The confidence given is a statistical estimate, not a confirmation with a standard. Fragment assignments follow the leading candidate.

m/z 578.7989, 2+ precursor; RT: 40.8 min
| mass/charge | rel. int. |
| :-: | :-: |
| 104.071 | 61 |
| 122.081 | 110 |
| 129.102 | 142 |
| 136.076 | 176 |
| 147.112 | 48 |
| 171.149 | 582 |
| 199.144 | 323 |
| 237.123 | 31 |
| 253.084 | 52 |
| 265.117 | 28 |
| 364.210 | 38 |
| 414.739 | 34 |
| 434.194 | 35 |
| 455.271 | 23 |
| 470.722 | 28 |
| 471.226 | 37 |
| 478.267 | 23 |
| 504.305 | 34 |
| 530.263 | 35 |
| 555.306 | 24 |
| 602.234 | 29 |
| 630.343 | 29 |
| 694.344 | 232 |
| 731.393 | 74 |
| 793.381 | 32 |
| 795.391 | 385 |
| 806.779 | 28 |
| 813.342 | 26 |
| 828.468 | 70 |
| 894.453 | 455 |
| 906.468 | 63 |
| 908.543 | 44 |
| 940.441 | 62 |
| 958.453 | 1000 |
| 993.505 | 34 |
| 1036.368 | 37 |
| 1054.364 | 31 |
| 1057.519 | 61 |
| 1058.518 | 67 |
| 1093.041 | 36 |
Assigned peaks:
147.112: y(1) +K
478.267: y(4) +M(+15.99)AL
694.344: y(6) +SE
795.391: y(7) +T
958.453: y(8) +Y
1057.519: y(9) +V
199.144: b(2) +VV
129.102: y(1)-H2O
630.343: y(6)-CH4SO
731.393: y(7)-CH4SO
894.453: y(8)-CH4SO
940.441: y(8)-H2O
470.722: y(8)-H2O^2
171.149: a(2)
237.123: int YT-CO
265.117: int YT
136.076: imm. Y
1058.518: y(9) M+1
Hits:
1) VVYTSEM(+15.99)ALK - 99%
Theoretical neutral mass: 1155.5846 Da; Mass error: -1.1 ppm; Intensity explained: 80%; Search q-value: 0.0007; Organism: Homo sapiens; Residues the ladder does not order: S5-E6, M7-L9

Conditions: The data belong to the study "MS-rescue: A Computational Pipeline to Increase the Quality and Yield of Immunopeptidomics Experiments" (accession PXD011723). The sample is from Homo sapiens. No digest: the peptides were measured without adding a protease. Analysis was carried out on Orbitrap Fusion Lumos.